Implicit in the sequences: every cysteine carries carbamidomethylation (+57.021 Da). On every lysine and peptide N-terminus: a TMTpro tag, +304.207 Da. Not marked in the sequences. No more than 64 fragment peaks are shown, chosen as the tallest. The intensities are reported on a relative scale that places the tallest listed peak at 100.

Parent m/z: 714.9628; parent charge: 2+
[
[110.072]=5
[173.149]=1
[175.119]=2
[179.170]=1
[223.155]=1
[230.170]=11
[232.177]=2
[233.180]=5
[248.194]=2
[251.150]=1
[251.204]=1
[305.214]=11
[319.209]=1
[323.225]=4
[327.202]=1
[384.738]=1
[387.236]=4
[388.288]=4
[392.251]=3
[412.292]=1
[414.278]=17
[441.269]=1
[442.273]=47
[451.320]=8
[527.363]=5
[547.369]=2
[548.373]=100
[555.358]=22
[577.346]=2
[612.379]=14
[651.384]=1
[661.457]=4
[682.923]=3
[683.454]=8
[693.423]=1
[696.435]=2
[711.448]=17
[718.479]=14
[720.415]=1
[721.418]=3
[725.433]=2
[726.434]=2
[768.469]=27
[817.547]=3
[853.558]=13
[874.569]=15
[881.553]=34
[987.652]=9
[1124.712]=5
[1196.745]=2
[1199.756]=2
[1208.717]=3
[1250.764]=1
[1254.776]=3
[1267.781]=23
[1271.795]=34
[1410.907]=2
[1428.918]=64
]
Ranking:
1) HIGVGIPK, probability 99%
Elemental formula: C54[13C]14H115N13[15N]4O15
Calculated mass: 1427.9110 Da
Cleavages seen: 7 of 7
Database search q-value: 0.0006
Precursor neutral mass: 1427.911 Da
Order not fixed by the main ion series: none
Explained peaks:
548.373,y2
1428.918,precursor
442.273,b1
881.553,b6
768.469,b5
555.358,b2
711.448,b4
414.278,a1
874.569,y6
612.379,b3
718.479,y4
853.558,a6
305.214,cleaved tag
987.652,y7
683.454,a4
451.320,y1
527.363,a2
110.072,imm(H)
661.457,y3
817.547,y5
384.738,b5 2+
327.202,int IGVG

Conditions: The sample material stems from Python bivittatus. Sample details: material: heart ventricle tissue; mixed: pooled feeding timepoints (TMT multiplex). The peptides result from digestion with trypsin. Analysis was carried out on Q Exactive HF-X. Fragments with a clear isotope pattern were recalculated as singly charged ions.